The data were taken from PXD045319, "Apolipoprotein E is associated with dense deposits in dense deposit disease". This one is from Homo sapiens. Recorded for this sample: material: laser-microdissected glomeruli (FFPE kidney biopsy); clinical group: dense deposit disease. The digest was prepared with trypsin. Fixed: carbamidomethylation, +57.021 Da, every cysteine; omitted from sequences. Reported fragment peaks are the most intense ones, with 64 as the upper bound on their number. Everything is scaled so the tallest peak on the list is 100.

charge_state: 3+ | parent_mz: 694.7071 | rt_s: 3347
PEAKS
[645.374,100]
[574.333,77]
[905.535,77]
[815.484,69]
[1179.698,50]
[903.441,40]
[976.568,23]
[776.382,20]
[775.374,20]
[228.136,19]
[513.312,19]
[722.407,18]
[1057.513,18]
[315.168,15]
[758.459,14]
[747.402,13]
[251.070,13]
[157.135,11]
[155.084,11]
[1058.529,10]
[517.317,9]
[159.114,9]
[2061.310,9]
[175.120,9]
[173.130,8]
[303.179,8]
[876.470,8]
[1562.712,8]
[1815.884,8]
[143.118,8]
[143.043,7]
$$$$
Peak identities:
- y1, 175.12
- y3, 303.18
- y5, 517.32
- y6, 574.33
- y7, 645.37
- y8, 758.46
- y9, 815.48
- y11^2, 513.31
- y13, 1179.70
- b9, 775.37
- b11, 903.44
- b13, 1057.51
- internal-PG, 155.08
Possible peptides:
1) (+26.02)-GSPGAQGPPGAPGPLGIAGITGAR | 0.25